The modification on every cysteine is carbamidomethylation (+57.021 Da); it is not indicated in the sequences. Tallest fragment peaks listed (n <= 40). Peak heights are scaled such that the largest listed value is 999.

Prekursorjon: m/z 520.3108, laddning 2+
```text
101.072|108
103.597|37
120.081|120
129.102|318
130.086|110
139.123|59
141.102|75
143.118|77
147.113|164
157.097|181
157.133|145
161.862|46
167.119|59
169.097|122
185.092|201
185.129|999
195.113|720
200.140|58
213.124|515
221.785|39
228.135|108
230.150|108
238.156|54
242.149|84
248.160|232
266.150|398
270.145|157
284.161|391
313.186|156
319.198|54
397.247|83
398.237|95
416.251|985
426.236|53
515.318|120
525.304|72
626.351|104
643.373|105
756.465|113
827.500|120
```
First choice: [+26.0157]-VSAIQVPATK
Match confidence: 0.90
Competing matches: none
Modified residues: an acetaldehyde adduct on the N-terminus
Theoretical neutral mass: 1038.6073 Da
Bonds covered: 8 of 9
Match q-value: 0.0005
Source protein: DNA-binding protein (PHG287, Q7WX55)
Organism: Cupriavidus necator
Observed mass: 1038.607 Da
Order not shown by the fragments: V1-S2
Explained peaks: {"147.113": "y1", "248.160": "y2", "319.198": "y3", "416.251": "y4", "515.318": "y5", "643.373": "y6", "756.465": "y7", "827.500": "y8", "213.124": "b2", "284.161": "b3", "397.247": "b4", "525.304": "b5", "129.102": "y1-H2O", "130.086": "y1-NH3", "230.150": "y2-H2O", "398.237": "y4-H2O", "626.351": "y6-NH3", "313.186": "y6-H2O^2+", "195.113": "b2-H2O", "266.150": "b3-H2O", "185.129": "a2", "141.102": "internal PA-CO", "169.097": "internal PA", "200.140": "internal QV-CO", "228.135": "internal QV", "242.149": "internal IQ", "270.145": "internal PAT", "101.072": "Q immonium"}

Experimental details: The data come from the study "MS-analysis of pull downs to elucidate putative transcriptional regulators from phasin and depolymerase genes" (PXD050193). The analysed material came from Cupriavidus necator H16. Conditions of this sample: strain: Re2058/pCB113 (derived from H16); material: promoter pull-down eluate from crude protein extract; medium: mineral salts medium with canola oil and urea; treatment: promoter DNA pull-down. Peptides were generated by digestion with trypsin. Measurements were performed with Q Exactive HF as the instrument. Fragments with a clear isotope pattern were recalculated as singly charged ions.